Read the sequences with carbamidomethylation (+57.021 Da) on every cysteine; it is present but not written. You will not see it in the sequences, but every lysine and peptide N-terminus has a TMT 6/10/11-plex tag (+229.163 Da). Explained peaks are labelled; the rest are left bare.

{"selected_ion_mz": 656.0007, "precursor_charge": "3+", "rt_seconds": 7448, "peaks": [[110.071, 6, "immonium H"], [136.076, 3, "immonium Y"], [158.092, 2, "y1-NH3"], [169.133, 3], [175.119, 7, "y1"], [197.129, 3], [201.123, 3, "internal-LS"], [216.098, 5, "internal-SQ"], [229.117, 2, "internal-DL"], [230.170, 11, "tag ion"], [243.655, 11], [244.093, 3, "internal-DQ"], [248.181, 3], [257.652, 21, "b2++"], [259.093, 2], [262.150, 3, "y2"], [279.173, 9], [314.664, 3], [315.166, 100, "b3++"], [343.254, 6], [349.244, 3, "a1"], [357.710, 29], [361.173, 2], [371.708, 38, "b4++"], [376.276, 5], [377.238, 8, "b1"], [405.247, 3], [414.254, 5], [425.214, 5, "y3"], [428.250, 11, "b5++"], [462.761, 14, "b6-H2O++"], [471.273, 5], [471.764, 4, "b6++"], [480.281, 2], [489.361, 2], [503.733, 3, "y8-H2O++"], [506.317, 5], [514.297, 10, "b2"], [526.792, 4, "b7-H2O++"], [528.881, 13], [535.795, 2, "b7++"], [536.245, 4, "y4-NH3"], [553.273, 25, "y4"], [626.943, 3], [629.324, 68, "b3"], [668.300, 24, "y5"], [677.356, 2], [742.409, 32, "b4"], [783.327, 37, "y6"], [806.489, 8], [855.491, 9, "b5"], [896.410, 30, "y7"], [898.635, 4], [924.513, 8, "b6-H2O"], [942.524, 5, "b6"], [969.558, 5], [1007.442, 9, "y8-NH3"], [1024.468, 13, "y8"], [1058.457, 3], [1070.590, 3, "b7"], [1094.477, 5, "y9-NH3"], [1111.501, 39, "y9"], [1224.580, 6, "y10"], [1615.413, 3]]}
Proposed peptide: FHDLLSQLDDQYSR (99%)
Intensity explained: 81% | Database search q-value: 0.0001 | Source protein: Signal transducer and activator of transcription (STAT1, A0ABI7ZKF4) | Residues: 192-205 | Neutral mass: 1964.980 Da

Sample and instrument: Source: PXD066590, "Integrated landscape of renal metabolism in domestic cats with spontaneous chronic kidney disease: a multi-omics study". Taxon: Felis catus. The sample: material: kidney medulla. The protease here was trypsin. Instrument of acquisition: Orbitrap Fusion Lumos.